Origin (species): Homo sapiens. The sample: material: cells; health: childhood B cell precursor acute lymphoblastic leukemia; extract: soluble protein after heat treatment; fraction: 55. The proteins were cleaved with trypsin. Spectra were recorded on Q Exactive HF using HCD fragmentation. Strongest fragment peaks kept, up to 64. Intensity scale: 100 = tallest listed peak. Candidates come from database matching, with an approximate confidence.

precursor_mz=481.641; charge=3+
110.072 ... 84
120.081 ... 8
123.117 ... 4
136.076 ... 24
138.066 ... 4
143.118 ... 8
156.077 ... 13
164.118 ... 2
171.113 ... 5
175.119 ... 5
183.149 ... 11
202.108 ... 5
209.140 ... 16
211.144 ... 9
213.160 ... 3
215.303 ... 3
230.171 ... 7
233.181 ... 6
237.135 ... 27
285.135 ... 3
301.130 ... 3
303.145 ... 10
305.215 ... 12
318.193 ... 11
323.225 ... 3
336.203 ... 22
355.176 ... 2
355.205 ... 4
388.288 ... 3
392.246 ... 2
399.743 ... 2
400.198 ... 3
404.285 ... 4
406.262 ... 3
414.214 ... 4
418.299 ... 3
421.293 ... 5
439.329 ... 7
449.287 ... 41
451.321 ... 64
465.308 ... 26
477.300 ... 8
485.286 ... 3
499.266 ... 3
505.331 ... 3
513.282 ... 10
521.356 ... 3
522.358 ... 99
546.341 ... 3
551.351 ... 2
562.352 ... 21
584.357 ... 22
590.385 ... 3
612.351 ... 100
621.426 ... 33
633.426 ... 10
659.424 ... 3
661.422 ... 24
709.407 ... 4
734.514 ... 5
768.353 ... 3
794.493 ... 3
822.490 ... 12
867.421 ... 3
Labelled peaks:
* 451.321 = y1
* 522.358 = y2
* 621.426 = y3
* 734.514 = y4
* 237.135 = b2
* 336.203 = b3
* 449.287 = b4
* 612.351 = b5
* 709.407 = b6
* 355.205 = b6^2
* 822.490 = b7
* 505.331 = y2-17
* 318.193 = b3-18
* 209.140 = a2
* 421.293 = a4
* 584.357 = a5
* 794.493 = a7
* 143.118 = internal VA-28
* 171.113 = internal VA
* 183.149 = internal PL-28
* 211.144 = internal PL
* 213.160 = internal VL
* 110.072 = H immonium
* 136.076 = Y immonium
* 305.215 = cleaved tag
Possible identities:
1) HVVLYPLVAK(tmtpro) - firm
Theoretical neutral mass: 1441.8982 Da; Intensity explained: 72%; Backbone bonds with an ion: 8 of 9; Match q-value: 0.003; Species: Homo sapiens; Observed mass: 1441.901 Da; Residues whose order the peaks leave open: H1-V2